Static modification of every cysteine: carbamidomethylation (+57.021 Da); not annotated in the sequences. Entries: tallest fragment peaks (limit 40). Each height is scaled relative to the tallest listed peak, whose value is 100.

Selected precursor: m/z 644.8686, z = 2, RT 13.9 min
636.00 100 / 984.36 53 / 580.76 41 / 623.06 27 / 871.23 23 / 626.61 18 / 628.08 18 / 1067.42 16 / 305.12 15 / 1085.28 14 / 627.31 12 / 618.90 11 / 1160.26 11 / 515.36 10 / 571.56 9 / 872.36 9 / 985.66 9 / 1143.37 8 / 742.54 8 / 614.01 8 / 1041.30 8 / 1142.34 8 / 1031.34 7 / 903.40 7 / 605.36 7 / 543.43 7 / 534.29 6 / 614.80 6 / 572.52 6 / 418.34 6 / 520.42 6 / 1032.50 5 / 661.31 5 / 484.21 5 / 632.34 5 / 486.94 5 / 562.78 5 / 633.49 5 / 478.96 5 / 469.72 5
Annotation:
305.12  y3 +TGK
661.31  y6 +NEL
903.40  y8 +EL
1031.34  y9 +K
628.08  b5
871.23  b7 +NE
984.36  b8 +L
1085.28  b9 +T
1142.34  b10 +G
571.56  b10(2+)
1067.42  b9-H2O
636.00  p-H2O(2+)
872.36  b7 13C
1032.50  y9 13C
Peptide call: TRKELNELTGK
Conf.: firm, 99%
Modified residues: none
Formula: C54H97N17O19
Precursor error: +6.2 ppm
Intensity explained: 54%
From protein: Small ribosomal subunit protein uS3 (rpsC, A0A2T5IP89)
Position in protein: 86-96
Taxon: Trichococcus patagoniensis
Measured neutral mass: 1287.723 Da

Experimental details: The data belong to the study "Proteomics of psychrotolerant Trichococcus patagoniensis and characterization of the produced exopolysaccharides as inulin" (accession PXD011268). Organism: Trichococcus patagoniensis. The sample: strain: DSM 18806T; material: cells; treatment: growth at 0 °C; extract: French press lysate, in-gel tryptic digest; fraction: gel slice d. Proteolysis was carried out with trypsin. The instrument was LTQ Orbitrap, and the fragmentation method was CID. Fragments were measured at unit resolution, so match them within 0.5 m/z.